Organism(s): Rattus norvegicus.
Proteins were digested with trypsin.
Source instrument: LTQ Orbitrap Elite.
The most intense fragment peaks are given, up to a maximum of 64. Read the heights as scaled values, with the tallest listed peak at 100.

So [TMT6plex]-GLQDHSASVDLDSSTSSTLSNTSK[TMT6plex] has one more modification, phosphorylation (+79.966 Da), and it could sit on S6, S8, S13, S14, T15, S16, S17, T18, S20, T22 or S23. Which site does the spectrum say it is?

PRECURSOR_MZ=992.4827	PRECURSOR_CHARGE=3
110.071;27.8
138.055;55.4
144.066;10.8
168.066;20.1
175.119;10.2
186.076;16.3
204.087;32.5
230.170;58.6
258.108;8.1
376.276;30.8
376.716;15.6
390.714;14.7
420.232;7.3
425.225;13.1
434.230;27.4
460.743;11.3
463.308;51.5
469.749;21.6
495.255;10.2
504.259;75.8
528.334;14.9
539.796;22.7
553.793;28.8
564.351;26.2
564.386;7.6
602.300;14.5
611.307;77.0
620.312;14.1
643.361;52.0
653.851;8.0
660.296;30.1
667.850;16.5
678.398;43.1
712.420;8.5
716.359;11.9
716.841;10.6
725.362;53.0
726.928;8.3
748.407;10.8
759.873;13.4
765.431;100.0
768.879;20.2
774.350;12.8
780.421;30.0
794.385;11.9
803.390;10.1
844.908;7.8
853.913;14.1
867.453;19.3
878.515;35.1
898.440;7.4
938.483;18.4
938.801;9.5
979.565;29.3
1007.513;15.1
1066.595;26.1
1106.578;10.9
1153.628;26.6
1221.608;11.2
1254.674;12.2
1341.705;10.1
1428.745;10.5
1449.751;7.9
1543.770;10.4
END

The evidence from b6^2 at 434.230, b7^2 at 469.749 and b6 at 867.453 fits S8 and not S6. Ion(s) b10^2 at 660.296, b11^2 at 716.841 and b12^2 at 774.350: match for S8, no match for S13. Evidence: b10^2 at 660.296, b11^2 at 716.841 and b12^2 at 774.350. Fits S8. Does not fit S14. The modification resides on S8; written in full, [TMT6plex]-GLQDHSAS[Phospho]VDLDSSTSSTLSNTSK[TMT6plex].

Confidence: 99%
Ion assignments: y5 (765.431), b10-H3PO4^2 (611.307), b8-H3PO4^2 (504.259), whole tag (230.170), b12-H3PO4^2 (725.362), b4 (643.361), y2 (463.308), y4 (678.398), y6 (878.515), y1 (376.276), b10^2 (660.296), b5 (780.421), y7 (979.565), b9-H3PO4^2 (553.793), imm H (110.071), b6^2 (434.230), y9 (1153.628), y3 (564.351), y8 (1066.595), b7^2 (469.749), b13-H3PO4^2 (768.879), b6 (867.453), b7 (938.483), b11-H3PO4^2 (667.850), b8-H3PO4 (1007.513), b3 (528.334), b5^2 (390.714), b6-H2O^2 (425.225), b12^2 (774.350), y10 (1254.674), b7-H2O^2 (460.743), b10-H3PO4 (1221.608), b9-H3PO4 (1106.578), y5-NH3 (748.407), b11^2 (716.841), y12 (1428.745), y13 (1543.770), y11 (1341.705)